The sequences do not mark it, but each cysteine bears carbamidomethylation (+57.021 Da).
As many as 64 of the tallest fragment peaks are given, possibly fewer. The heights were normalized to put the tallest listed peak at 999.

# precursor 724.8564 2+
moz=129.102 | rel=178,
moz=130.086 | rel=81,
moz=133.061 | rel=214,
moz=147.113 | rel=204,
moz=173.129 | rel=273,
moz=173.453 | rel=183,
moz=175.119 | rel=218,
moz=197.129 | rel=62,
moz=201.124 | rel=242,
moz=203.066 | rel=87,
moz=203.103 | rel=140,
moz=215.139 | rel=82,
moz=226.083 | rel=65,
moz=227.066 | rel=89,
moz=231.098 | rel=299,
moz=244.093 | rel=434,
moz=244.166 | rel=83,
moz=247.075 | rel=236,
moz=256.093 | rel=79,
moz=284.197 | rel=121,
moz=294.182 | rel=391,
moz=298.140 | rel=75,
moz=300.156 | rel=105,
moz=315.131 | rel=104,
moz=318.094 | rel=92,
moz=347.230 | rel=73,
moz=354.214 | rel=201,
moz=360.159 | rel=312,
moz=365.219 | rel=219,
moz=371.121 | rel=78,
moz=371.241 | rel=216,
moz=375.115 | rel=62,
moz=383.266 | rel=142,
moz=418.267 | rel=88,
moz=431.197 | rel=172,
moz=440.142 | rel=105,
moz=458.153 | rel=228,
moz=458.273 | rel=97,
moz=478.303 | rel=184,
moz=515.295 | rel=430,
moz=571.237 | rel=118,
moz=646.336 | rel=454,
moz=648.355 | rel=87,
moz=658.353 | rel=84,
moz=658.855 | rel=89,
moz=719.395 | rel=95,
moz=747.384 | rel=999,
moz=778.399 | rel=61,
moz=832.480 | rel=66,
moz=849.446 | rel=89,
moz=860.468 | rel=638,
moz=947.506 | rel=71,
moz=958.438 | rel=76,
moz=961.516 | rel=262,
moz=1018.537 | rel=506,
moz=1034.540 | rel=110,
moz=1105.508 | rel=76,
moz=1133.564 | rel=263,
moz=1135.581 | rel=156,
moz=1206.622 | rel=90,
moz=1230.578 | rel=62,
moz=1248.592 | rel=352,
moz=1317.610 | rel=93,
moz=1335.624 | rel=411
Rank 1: ISDDGTLTMGSPVR
Certainty: confident
Formula: C59H101N17O23S
Calculated mass: 1447.6977 Da
Mass error: +0.4 ppm
Cleavages seen: 12 of 13
Species: Fusobacterium nucleatum
Peaks accounted for: y(1) (175.119), y(3) (371.241), y(4) (458.273), y(5) (515.295), y(6) (646.336), y(7) (747.384), y(8) (860.468), y(9) (961.516), y(10) (1018.537), y(11) (1133.564), y(12) (1248.592), y(13) (1335.624), b(2) (201.124), y(3)-NH3 (354.214), y(12)-H2O (1230.578), y(13)-H2O (1317.610), b(3)-H2O (298.140), b(6)-H2O (571.237), a(2) (173.129), PV internal (197.129), SD internal (203.066), TL internal (215.139), SDD internal (318.094), SDDG internal (375.115)
Further peaks fit a co-eluting peptide: DQATSDLATEASLK (2+), giving y(1) (147.113), b(2) (244.093), b(3) (315.131), y(3) (347.230), y(4) (418.267), y(6) (648.355), y(7) (719.395), y(8) (832.480), y(9) (947.506), y(10) (1034.540), y(11) (1135.581), y(12) (1206.622)

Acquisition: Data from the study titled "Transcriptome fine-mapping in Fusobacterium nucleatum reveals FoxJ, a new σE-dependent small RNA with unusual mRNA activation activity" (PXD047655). Taxonomy: Fusobacterium nucleatum subsp. nucleatum ATCC 23726. Sample details: strain: ATCC 23726; material: cells; genome: NZ_CP028109.1. The digest was prepared with trypsin. The peptide ions were fragmented by HCD; the mass spectrometer was Orbitrap Fusion.